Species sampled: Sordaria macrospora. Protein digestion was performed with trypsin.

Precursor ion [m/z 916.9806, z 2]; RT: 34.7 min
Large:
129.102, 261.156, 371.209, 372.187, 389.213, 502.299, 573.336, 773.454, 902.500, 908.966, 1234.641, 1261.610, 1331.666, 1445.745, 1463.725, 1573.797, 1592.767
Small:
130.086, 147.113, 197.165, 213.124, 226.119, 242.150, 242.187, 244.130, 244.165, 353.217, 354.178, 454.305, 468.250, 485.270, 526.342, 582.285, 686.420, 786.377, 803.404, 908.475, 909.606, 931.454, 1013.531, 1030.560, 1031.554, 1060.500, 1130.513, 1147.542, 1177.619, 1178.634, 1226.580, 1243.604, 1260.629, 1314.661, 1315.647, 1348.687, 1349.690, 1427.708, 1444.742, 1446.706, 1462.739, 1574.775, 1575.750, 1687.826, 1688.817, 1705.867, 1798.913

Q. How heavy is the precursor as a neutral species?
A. 1831.947 Da, i.e. (m/z − 1.00728) × 2.

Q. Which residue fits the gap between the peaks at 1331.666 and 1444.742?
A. Taking the difference yields 113.076, in agreement with leucine or isoleucine (L/I), residue mass 113.084.

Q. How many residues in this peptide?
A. The peptide is 16 residues long.

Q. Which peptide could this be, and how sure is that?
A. KIENNGFQESLALQNK
P(correct): 99%
Other possibilities: none

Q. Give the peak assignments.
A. 129.10 [y1-H2O]; 130.09 [y1-NH3]; 147.11 [y1]; 242.15 [int(LQ)]; 242.19 [b2]; 244.13 [y2-NH3]; 261.16 [y2]; 353.22 [b3-H2O]; 372.19 [y3-NH3]; 389.21 [y3]; 468.25 [b4-NH3]; 485.27 [b4]; 502.30 [y4]; 573.34 [y5]; 582.29 [b5-NH3]; 686.42 [y6]; 773.45 [y7]; 786.38 [b7-NH3]; 803.40 [b7]; 902.50 [y8]; 908.48 [precursor-NH3²⁺]; 931.45 [b8]; 1013.53 [y9-NH3]; 1030.56 [y9]; 1060.50 [b9]; 1130.51 [b10-NH3]; 1147.54 [b10]; 1177.62 [y10]; 1234.64 [y11]; 1243.60 [b11-NH3]; 1260.63 [b11]; 1331.67 [b12]; 1348.69 [y12]; 1349.69 [y12 iso1]; 1427.71 [b13-NH3]; 1444.74 [b13]; 1462.74 [y13]; 1687.83 [y15-NH3]; 1688.82 [y15-NH3 iso1]

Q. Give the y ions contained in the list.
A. y1, y2, y3, y4, y5, y6, y7, y8, y9, y10, y11, y12 and y13.